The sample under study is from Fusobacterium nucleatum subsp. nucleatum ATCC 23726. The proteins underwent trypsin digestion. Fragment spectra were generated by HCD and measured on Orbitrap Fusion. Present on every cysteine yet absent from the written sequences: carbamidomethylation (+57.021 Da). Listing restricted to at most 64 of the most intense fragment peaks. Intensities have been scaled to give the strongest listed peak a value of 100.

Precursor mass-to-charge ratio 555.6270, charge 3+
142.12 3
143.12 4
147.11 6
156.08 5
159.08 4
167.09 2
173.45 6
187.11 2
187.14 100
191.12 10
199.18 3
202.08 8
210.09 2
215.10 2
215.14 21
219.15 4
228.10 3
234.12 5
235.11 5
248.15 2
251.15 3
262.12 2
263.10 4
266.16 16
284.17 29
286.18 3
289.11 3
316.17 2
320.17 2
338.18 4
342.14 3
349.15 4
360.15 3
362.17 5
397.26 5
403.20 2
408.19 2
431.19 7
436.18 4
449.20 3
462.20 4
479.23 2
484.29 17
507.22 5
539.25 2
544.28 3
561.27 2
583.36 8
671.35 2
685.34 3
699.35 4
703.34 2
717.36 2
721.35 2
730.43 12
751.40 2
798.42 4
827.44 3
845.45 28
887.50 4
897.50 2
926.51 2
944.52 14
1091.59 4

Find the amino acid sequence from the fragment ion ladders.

The precursor ion (m/z 555.6270, charge 3+) has a neutral mass of 1663.859 Da.

Series: y; read from: C-terminus; start: water plus a proton (19.018):
y1 147.11: +128.09 = K
y2 284.17: +137.06 = H
y3 397.26: +113.09 = L/I
y4 484.29: +87.03 = S
y5 583.36: +99.07 = V
y6 730.43: +147.07 = F
y7 845.45: +115.02 = D
y8 944.52: +99.07 = V
y9 1091.59: +147.07 = F
Last y -> MH+ (whole peptide): 573.28 = a stretch that the mass alone does not identify

From the N-terminus, the b series, with one proton (1.007) as its origin:
b2 215.14: +214.13 = tentatively L/I + T, order unknown
b3 286.18: +71.04 = A
b? 721.35: +435.17 = a stretch that the mass alone does not identify

Joining the ladders at b 286.18 and y 1091.59: 288.10 = tentatively C(+57.02) + Q, order unknown

Partial sequence: [gap 214.13]A[gap 288.10]FVDFVSLHK. L stands for leucine or isoleucine, which have the same mass.

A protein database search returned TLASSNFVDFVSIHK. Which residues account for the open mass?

TL accounts for the 214.13 gap (calc. 214.132).
SSN accounts for the 288.10 gap (calc. 288.107).
Calculated mass 1663.857 Da; observed 1663.859 Da.

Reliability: near certain
What each peak is: 147.11 is y1, 284.17 is y2, 397.26 is y3, 484.29 is y4, 583.36 is y5, 730.43 is y6, 845.45 is y7, 944.52 is y8, 1091.59 is y9, 215.14 is b2, 286.18 is b3, 721.35 is b7, 266.16 is y2-H2O, 827.44 is y7-H2O, 926.51 is y8-H2O, 717.36 is y13-NH3++, 703.34 is b7-H2O, 187.14 is a2, 159.08 is internal-AS, 187.11 is internal-VS, 202.08 is internal-SN, 215.10 is internal-VD, 234.12 is internal-NF-CO, 235.11 is internal-DF-CO, 251.15 is internal-IH, 262.12 is internal-NF, 263.10 is internal-DF, 289.11 is internal-SSN, 320.17 is internal-SIH-H2O, 338.18 is internal-SIH, 349.15 is internal-SNF, 360.15 is internal-ASSN, 362.17 is internal-FVD, 436.18 is internal-SSNF, 449.20 is internal-DFVS